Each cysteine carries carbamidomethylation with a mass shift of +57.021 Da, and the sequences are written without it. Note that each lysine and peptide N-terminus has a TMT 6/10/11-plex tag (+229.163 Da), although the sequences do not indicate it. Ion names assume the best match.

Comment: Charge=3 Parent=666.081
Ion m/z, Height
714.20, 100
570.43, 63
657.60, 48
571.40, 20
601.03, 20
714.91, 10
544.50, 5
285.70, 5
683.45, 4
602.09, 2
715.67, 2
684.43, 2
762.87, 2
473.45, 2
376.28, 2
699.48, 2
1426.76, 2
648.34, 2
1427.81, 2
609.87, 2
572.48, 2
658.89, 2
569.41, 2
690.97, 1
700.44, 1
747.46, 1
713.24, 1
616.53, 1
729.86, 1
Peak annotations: y1 (376.28) | y2 (473.45) | y3 (570.43) | y3(2+) (285.70) | y4 (683.45) | b5 (699.48) | b9(2+) (544.50) | b10(2+) (601.03) | b11(2+) (657.60) | b12(2+) (714.20) | b13(2+) (762.87) | y4 isotope (684.43)
Candidates, best first:
#1 DLLGASGLMLLLPPK - 90%
Mods: only the fixed ones; Matched intensity: 82%; Bonds covered: 7 of 14; Protein match: Germinal-center associated nuclear protein (MCM3AP, O60318); Residues: 1449-1463; Protein's organism: Homo sapiens

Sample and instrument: The sample material stems from Homo sapiens. Conditions of this sample: fraction: 17. Proteins were proteolysed with trypsin. Fragmentation: CID; instrument: Orbitrap Fusion Lumos. Fragment tolerance: 0.5 m/z.